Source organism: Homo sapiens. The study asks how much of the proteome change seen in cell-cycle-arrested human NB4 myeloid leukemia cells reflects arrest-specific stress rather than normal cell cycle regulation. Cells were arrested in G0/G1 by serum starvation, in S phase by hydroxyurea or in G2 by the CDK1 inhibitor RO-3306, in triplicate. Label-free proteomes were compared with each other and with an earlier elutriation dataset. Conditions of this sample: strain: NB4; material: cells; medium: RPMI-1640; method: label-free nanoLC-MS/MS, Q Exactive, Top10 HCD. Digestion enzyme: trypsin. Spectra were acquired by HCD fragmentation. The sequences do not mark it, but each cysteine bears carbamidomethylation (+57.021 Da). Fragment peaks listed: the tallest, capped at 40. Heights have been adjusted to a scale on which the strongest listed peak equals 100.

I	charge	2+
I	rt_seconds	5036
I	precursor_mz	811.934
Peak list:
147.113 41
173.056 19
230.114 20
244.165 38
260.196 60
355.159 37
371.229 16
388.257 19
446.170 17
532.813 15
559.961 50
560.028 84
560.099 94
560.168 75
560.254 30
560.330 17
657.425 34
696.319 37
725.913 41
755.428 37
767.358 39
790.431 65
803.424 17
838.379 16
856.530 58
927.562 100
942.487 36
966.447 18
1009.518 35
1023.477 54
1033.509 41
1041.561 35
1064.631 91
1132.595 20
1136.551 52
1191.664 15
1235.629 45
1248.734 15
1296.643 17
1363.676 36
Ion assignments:
* 147.113 = y1 +K
* 260.196 = y2 +L
* 388.257 = y3 +Q
* 657.425 = y6 +GLV
* 856.530 = y8 +AQ
* 927.562 = y9 +A
* 1064.631 = y10 +H
* 532.813 = y10++
* 725.913 = y13++ +LCL
* 173.056 = b1 +[Carbamyl]-E
* 446.170 = b3 +LC
* 696.319 = b5 +LH
* 767.358 = b6 +A
* 838.379 = b7 +A
* 966.447 = b8 +Q
* 1023.477 = b9 +G
* 1136.551 = b10 +L
* 1235.629 = b11 +V
* 1363.676 = b12 +Q
* 371.229 = y3-NH3
* 803.424 = precursor-NH3++
Best candidate: [Carbamyl]-ELCLHAAQGLVQLK [0.90]
Mods: carbamylation on the N-terminus | Monoisotopic mass: 1621.8610 Da | Protein's organism: Homo sapiens